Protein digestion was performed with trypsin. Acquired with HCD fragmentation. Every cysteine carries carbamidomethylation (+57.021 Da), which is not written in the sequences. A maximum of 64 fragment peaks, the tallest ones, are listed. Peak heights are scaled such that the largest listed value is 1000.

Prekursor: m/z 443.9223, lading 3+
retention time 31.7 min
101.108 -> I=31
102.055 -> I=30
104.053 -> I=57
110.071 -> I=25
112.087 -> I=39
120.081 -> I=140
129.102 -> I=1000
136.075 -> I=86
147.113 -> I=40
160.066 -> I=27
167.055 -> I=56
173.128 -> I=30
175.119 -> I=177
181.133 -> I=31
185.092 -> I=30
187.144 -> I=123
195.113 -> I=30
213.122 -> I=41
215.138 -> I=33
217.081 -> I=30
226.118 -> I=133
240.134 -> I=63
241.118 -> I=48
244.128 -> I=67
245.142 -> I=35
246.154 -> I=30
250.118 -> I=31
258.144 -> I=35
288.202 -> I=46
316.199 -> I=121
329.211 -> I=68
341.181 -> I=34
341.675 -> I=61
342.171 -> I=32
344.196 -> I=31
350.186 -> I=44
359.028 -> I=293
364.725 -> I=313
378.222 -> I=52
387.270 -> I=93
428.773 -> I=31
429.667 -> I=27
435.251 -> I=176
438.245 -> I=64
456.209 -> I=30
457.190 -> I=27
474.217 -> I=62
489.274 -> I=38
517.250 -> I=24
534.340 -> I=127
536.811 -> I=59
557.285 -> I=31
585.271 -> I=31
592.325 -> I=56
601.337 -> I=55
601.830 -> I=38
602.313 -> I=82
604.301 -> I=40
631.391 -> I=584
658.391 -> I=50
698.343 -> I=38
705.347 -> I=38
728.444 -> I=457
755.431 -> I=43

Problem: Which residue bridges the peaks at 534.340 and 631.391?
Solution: The separation is 97.051, consistent with proline (P) at residue mass 97.053.

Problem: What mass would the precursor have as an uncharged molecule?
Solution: 1328.745 Da, where the mass equals 3 times (m/z − 1.00728).

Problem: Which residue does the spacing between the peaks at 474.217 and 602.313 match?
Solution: Gap of 128.096 observed, consistent with residue mass 128.095 for lysine (K).

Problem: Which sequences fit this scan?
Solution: KETDKPPFVIR (99%)

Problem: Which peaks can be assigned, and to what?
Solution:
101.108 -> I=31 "a1"
102.055 -> I=30 "imm. E"
104.053 -> I=57 "unknown"
110.071 -> I=25 "unknown"
112.087 -> I=39 "imm. R-NH3"
120.081 -> I=140 "imm. F"
129.102 -> I=1000 "unknown"
136.075 -> I=86 "unknown"
147.113 -> I=40 "unknown"
160.066 -> I=27 "unknown"
167.055 -> I=56 "unknown"
173.128 -> I=30 "unknown"
175.119 -> I=177 "y1"
181.133 -> I=31 "unknown"
185.092 -> I=30 "unknown"
187.144 -> I=123 "unknown"
195.113 -> I=30 "internal PP"
213.122 -> I=41 "unknown"
215.138 -> I=33 "unknown"
217.081 -> I=30 "internal TD"
226.118 -> I=133 "unknown"
240.134 -> I=63 "b2-H2O"
241.118 -> I=48 "b2-NH3"
244.128 -> I=67 "internal DK"
245.142 -> I=35 "unknown"
246.154 -> I=30 "unknown"
250.118 -> I=31 "unknown"
258.144 -> I=35 "b2"
288.202 -> I=46 "y2"
316.199 -> I=121 "y5++"
329.211 -> I=68 "unknown"
341.181 -> I=34 "b3-H2O"
341.675 -> I=61 "b6-NH3++"
342.171 -> I=32 "unknown"
344.196 -> I=31 "internal PFV"
350.186 -> I=44 "b6++"
359.028 -> I=293 "unknown"
364.725 -> I=313 "y6++"
378.222 -> I=52 "unknown"
387.270 -> I=93 "y3"
428.773 -> I=31 "y7++"
429.667 -> I=27 "unknown"
435.251 -> I=176 "unknown"
438.245 -> I=64 "precursor-NH3+++"
456.209 -> I=30 "b4-H2O"
457.190 -> I=27 "b4-NH3"
474.217 -> I=62 "b4"
489.274 -> I=38 "unknown"
517.250 -> I=24 "unknown"
534.340 -> I=127 "y4"
536.811 -> I=59 "y9++"
557.285 -> I=31 "unknown"
585.271 -> I=31 "unknown"
592.325 -> I=56 "y10-H2O++"
601.337 -> I=55 "y10++"
601.830 -> I=38 "unknown"
602.313 -> I=82 "b5"
604.301 -> I=40 "unknown"
631.391 -> I=584 "y5"
658.391 -> I=50 "unknown"
698.343 -> I=38 "unknown"
705.347 -> I=38 "unknown"
728.444 -> I=457 "y6"
755.431 -> I=43 "unknown"